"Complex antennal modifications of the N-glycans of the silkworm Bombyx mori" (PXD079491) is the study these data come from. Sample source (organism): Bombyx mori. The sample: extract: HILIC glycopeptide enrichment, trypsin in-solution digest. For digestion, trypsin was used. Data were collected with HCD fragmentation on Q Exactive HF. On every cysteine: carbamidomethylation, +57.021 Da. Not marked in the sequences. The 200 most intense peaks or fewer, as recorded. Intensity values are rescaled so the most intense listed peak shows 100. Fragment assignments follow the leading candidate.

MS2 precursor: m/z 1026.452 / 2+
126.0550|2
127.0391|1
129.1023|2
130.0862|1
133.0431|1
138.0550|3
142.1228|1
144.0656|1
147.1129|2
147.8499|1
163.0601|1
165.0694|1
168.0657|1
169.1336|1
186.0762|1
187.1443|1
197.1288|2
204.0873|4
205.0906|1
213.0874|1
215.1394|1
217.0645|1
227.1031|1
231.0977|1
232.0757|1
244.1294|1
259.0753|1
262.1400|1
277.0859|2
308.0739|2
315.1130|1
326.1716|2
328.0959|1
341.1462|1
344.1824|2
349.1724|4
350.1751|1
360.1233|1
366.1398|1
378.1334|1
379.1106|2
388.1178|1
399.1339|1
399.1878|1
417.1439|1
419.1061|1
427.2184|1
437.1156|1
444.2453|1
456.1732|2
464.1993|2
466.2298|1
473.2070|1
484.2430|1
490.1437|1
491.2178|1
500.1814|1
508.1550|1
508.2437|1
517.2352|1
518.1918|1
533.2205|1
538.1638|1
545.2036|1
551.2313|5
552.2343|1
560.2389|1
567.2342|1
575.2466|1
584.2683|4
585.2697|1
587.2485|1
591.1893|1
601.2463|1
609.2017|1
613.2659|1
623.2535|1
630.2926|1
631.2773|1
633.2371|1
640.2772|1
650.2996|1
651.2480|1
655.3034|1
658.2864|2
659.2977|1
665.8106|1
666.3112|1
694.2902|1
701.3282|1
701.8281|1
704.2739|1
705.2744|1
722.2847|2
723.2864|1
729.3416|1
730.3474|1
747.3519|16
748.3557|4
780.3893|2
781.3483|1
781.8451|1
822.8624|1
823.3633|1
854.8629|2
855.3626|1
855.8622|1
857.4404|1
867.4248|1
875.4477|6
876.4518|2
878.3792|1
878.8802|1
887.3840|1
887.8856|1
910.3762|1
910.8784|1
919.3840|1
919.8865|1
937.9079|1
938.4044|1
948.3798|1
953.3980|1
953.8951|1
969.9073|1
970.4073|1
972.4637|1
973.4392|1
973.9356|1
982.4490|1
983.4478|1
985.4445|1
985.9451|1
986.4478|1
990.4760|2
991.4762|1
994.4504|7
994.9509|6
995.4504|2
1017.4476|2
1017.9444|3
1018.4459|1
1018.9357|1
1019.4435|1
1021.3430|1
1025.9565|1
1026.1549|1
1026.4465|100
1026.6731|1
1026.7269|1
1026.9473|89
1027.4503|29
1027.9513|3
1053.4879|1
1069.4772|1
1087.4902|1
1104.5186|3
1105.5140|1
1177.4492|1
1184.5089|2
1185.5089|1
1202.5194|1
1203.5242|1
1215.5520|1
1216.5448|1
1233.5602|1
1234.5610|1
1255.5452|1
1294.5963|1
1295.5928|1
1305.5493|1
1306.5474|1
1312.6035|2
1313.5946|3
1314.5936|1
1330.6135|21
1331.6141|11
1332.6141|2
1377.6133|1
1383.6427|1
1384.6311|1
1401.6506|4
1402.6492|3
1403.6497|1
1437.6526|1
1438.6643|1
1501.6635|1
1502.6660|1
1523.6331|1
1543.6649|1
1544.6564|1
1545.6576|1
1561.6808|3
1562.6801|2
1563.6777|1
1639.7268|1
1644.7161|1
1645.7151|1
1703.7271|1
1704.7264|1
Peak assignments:
- 1026.4465: parent 2+
- 1026.9473: parent 2+ isotope
- 1027.4503: parent 2+ 2nd isotope
- 1330.6135: y12
- 747.3519: y7
- 1331.6141: y12 isotope
- 994.4504: parent-CH4SO 2+
- 994.9509: parent-CH4SO 2+ isotope
- 875.4477: y8
- 551.2313: y5
- 1401.6506: y13
- 349.1724: y3
- 748.3557: y7 isotope
- 584.2683: int PENDK
- 1561.6808: y14
- 1027.9513: parent 2+ 3rd isotope
- 1313.5946: y12-NH3
- 1017.9444: parent-NH3 2+
- 1104.5186: y10
- 1402.6492: y13 isotope
- 990.4760: y9
- 1312.6035: y12-H2O
- 1332.6141: y12 2nd isotope
- 326.1716: b3-H2O
- 197.1288: b2-H2O
- 722.2847: b6
- 147.1129: y1
- 995.4504: parent-CH4SO 2+ 2nd isotope
- 129.1023: y1-H2O
- 1017.4476: parent-H2O 2+
- 456.1732: int PEND
- 464.1993: y4
- 658.2864: b6-CH4SO
- 277.0859: int EM[Oxidation]
- 344.1824: b3
- 308.0739: int M[Oxidation]C
- 1562.6801: y14 isotope
- 379.1106: int M[Oxidation]CA
- 876.4518: y8 isotope
- 854.8629: y15 2+
- 665.8106: y12 2+
- 491.2178: b4
- 729.3416: y7-H2O
- 704.2739: b6-H2O
- 215.1394: b2
- 919.3840: y16 2+
- 1105.5140: y10 isotope
- 1018.4459: parent-NH3 2+ isotope
- 187.1443: a2
- 419.1061: int EM[Oxidation]C-H2O
- 262.1400: y2
- 855.3626: y15 2+ isotope
- 973.4392: y9-NH3
- 822.8624: y15-CH4SO 2+
- 552.2343: y5 isotope
- 378.1334: int TEM[Oxidation]
- 1233.5602: y11
- 919.8865: y16 2+ isotope
- 970.4073: y17 2+ isotope
- 887.3840: y16-CH4SO 2+
- 130.0862: y1-NH3
- 694.2902: a6
- 601.2463: int PVSDSD
- 1314.5936: y12-NH3 isotope
- 341.1462: int PEN
- 259.0753: int EM[Oxidation]-H2O
- 473.2070: b4-H2O
- 585.2697: int PENDK isotope
- 969.9073: y17 2+
- 937.9079: y17-CH4SO 2+
- 650.2996: y6
- 1544.6564: y14-NH3
- 651.2480: b5
- 953.3980: b17 2+
- 823.3633: y15-CH4SO 2+ isotope
- 1703.7271: b15
- 133.0431: Imm-C(cam)
- 1384.6311: y13-NH3
- 991.4762: y9 isotope
- 857.4404: y8-H2O
- 910.3762: y16-H2O 2+
- 213.0874: int TE-H2O
- 1234.5610: y11 isotope
- 666.3112: y12 2+ isotope
- 1305.5493: b11
- 1704.7264: b15 isotope
- 437.1156: int EM[Oxidation]C
- 1177.4492: b10
- 781.3483: y14 2+
- 887.8856: y16-CH4SO 2+ isotope
- 1403.6497: y13 2nd isotope
- 1087.4902: y10-NH3
- 1383.6427: y13-H2O
- 948.3798: b8
- 633.2371: b5-H2O
- 781.8451: y14 2+ isotope
- 1644.7161: y15-CH4SO
- 953.8951: b17 2+ isotope
- 231.0977: int TE
- 1501.6635: b13
- 227.1031: int PE
- 360.1233: int TEM[Oxidation]-H2O
- 938.4044: y17-CH4SO 2+ isotope
- 508.1550: int EM[Oxidation]CA
- 587.2485: b5-CH4SO
- 1215.5520: y11-H2O
- 701.3282: y13 2+
- 533.2205: y5-H2O
- 1639.7268: b15-CH4SO
- 427.2184: b4-CH4SO
- 705.2744: b6-H2O isotope
- 723.2864: b6 isotope
- 399.1878: int PVSD
- 910.8784: y16-H2O 2+ isotope
- 244.1294: y2-H2O
- 1563.6777: y14 2nd isotope
- 1545.6576: y14-NH3 isotope
- 623.2535: a5
- 855.8622: y15 2+ 2nd isotope
- 1645.7151: y15-CH4SO isotope
- 1216.5448: y11-H2O isotope
- 1543.6649: y14-H2O
- 1502.6660: b13 isotope
- 232.0757: int CA
- 1306.5474: b11 isotope
- 972.4637: y9-H2O
- 350.1751: y3 isotope
- 538.1638: int TEM[Oxidation]C
- 701.8281: y13 2+ isotope
- 730.3474: y7-H2O isotope
Putative IDs:
1. LTEM[Oxidation]CAPENDKPVSDSDK, 99%
Modifications: oxidation on M4
Molecular formula: C82H134N22O35S2
Cleavages seen: 17 of 17
Organism: Bombyx mori
Observed mass: 2050.889 Da
Order taken from the database: none